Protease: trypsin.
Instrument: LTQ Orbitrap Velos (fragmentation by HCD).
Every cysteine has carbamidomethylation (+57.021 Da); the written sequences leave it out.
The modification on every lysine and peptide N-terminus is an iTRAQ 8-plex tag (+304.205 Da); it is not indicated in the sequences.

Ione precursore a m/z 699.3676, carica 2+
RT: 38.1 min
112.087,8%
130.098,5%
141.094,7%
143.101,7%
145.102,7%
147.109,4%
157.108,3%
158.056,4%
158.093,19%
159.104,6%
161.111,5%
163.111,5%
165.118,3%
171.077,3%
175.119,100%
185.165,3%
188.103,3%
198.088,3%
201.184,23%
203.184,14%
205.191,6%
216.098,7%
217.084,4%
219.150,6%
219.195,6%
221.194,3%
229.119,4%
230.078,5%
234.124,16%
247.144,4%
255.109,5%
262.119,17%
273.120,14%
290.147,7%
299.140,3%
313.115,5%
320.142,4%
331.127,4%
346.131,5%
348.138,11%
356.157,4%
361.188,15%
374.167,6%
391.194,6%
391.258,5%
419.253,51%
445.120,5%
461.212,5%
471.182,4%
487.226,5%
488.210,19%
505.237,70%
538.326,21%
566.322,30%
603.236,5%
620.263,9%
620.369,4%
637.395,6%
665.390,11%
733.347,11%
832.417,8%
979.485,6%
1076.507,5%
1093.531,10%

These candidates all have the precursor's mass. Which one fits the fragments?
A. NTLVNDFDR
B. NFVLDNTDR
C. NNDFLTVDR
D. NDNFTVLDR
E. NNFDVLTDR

B
b and y ion matches: 4 for A, 11 for B, 4 for C, 4 for D and 5 for E.

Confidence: 99%
Fragment ions:
imm R-NH3	112.087
y1-H2O	157.108
y1-NH3	158.093
y1	175.119
int. NT-CO	188.103
int. NT-H2O	198.088
int. NT	216.098
int. TD	217.084
int. FV-CO	219.150
int. LD	229.119
int. DN	230.078
int. FV	247.144
y2-NH3	273.120
y2	290.147
int. DNT-H2O	313.115
int. DNT	331.127
y3-NH3	374.167
y3	391.194
a1	391.258
b1	419.253
y4-H2O	487.226
y4-NH3	488.210
y4	505.237
a2	538.326
b2	566.322
y5-NH3	603.236
y5	620.263
a3	637.395
b3	665.390
y6	733.347
y7	832.417
y8	979.485